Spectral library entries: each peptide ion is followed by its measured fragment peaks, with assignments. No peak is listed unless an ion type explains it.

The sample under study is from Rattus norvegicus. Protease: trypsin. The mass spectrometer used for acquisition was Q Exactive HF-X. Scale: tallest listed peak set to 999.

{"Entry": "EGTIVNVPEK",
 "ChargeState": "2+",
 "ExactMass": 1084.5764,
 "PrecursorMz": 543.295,
 "peaks": [[214.120, 91, "int. VN"], [215.140, 64, "int. TI"], [258.140, 48, "y2-H2O"], [270.110, 107, "b3-H2O"], [276.150, 74, "y2"], [288.120, 77, "b3"], [311.170, 36, "int. NVP"], [313.190, 44, "int. VNV"], [326.170, 24, "int. VPE"], [343.200, 26, "y6^2"], [355.200, 256, "y3-H2O"], [373.210, 999, "y3"], [383.190, 113, "b4-H2O"], [426.270, 27, "int. IVNV"], [454.270, 37, "y4-H2O"], [472.280, 116, "y4"], [482.260, 35, "b5-H2O"], [586.320, 213, "y5"], [596.310, 20, "b6-H2O"], [668.350, 26, "y6-NH3"], [685.390, 476, "y6"], [695.370, 25, "b7-H2O"], [696.360, 40, "b7-NH3"], [798.470, 78, "y7"]]}
How sure: confident